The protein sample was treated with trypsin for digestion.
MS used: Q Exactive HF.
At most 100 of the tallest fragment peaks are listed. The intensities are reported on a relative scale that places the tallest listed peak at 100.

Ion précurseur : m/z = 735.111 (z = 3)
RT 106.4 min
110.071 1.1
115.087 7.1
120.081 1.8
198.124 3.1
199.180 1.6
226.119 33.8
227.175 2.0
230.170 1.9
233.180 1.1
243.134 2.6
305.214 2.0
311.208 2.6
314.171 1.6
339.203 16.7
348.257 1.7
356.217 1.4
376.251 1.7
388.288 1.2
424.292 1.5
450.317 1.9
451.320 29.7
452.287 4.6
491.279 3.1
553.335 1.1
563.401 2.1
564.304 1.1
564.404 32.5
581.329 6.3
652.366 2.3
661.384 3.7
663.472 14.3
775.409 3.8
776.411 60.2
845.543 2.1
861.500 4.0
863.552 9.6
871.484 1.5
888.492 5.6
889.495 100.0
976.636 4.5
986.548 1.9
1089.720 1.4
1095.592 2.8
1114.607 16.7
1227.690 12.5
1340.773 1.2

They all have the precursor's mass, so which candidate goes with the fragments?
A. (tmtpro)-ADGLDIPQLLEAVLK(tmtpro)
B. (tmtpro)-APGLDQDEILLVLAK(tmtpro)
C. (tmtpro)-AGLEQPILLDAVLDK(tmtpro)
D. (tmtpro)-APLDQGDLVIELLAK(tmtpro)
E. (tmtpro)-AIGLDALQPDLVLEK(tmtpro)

A, which is (tmtpro)-ADGLDIPQLLEAVLK(tmtpro).

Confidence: 0.99
Assigned peaks:
  198.124 internal PQ-CO
  199.180 internal LL-CO
  226.119 internal PQ
  227.175 internal LL
  243.134 internal LE
  305.214 cleaved tag
  314.171 internal LEA
  339.203 internal IPQ
  348.257 a1
  356.217 internal LLE
  376.251 b1
  451.320 y1
  452.287 internal IPQL
  491.279 b2
  564.404 y2
  581.329 internal PQLLE
  652.366 internal PQLLEA
  661.384 b4
  663.472 y3
  776.411 b5
  845.543 y5-H2O
  861.500 a6
  863.552 y5
  871.484 b6-H2O
  889.495 b6
  976.636 y6
  986.548 b7
  1089.720 y7
  1114.607 b8
  1227.690 b9
  1340.773 b10